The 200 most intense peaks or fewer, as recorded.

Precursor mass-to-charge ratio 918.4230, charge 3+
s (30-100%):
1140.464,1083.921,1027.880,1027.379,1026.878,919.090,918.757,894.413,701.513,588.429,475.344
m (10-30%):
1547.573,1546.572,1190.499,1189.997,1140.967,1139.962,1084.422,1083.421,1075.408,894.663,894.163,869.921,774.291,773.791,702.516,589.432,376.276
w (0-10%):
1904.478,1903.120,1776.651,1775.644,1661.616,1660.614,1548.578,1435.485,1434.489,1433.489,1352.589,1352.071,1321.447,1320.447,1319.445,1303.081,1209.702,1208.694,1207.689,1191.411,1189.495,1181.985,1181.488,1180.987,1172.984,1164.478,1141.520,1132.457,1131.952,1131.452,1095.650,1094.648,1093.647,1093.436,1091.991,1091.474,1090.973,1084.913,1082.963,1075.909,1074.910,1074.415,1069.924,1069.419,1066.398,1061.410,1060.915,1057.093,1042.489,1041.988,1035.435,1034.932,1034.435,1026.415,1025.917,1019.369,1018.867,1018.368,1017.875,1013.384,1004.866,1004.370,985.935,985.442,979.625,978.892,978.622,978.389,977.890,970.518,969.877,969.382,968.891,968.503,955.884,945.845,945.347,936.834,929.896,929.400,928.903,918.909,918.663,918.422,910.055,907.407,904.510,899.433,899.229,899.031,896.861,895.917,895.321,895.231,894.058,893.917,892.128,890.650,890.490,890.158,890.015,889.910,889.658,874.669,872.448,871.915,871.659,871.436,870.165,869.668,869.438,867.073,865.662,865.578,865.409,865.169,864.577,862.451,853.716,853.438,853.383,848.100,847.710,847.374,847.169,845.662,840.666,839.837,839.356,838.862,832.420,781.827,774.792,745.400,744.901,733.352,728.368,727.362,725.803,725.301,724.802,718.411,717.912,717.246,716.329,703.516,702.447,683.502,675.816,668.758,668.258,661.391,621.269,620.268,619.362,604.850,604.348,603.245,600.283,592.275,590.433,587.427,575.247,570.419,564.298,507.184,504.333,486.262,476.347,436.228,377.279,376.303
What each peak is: y_1 +K(tmt) (376.276); y_2 +V (475.344); y_3 +I (588.429); y_4 +I (701.513); y_5 +Y (864.577); y_6 +N (978.622); y_7 +D (1093.647); y_8 +N (1207.689); y_8++ (604.348); y_10++ +NI (717.912); b_3 +(tmt)-GNY (564.298); b_4 +Y (727.362); b_8 (1319.445); b_9 +N (1433.489); b_10 +I (1546.572); b_11 +N (1660.614); b_12 +D (1775.644); y_3-H2O (570.419); y_4-H2O (683.502); prec+++ (918.422); internal NDNY (507.184); y_1 13C (377.279); y_2 13C (476.347); y_3 13C (589.432); y_3 13C2 (590.433); y_8++ 13C (604.850); y_4 13C (702.516); y_4 13C2 (703.516); y_10++ 13C (718.411); b_4 13C (728.368); y_5 13C (865.578); y_6 13C (979.625); y_7 13C (1094.648); y_7 13C2 (1095.650); y_8 13C (1208.694); y_8 13C2 (1209.702); b_8 13C (1320.447); b_8 13C2 (1321.447); b_9 13C (1434.489); b_9 13C2 (1435.485); b_10 13C (1547.573); b_10 13C2 (1548.578); b_11 13C (1661.616); b_12 13C (1776.651)
Peptide: (tmt)-GNYYS(ph)S(ph)EENINDNYIIVK(tmt) (0.95)
Modifications: a TMT 6/10/11-plex tag on the N-terminus, phosphorylation on S5, phosphorylation on S6 and a TMT 6/10/11-plex tag on K18 | Chemical formula: C110[13C]8H181N25[15N]2O44P2 | Theoretical neutral mass: 2752.2440 Da | Precursor error: +1.1 ppm | Matched intensity: 28% | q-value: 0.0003 | Neutral mass: 2752.247 Da

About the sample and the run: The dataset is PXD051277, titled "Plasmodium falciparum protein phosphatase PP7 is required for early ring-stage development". The analysed material came from Plasmodium falciparum 3D7. Conditions of this sample: strain: 3D7 DiCre PP7-HA:loxP; material: schizonts (saponin-lysed parasite pellet); medium: RPMI 1640 with Albumax II in human erythrocytes; extract: SMOAC phosphopeptide enrichment, basic reversed-phase fractionation; tmt channels: vehicle (DMSO) vs rapamycin-induced PP7 disruption, 5 each; fraction: fraction 4. The proteins underwent trypsin digestion. Spectra were acquired by CID fragmentation; the instrument was Orbitrap Eclipse.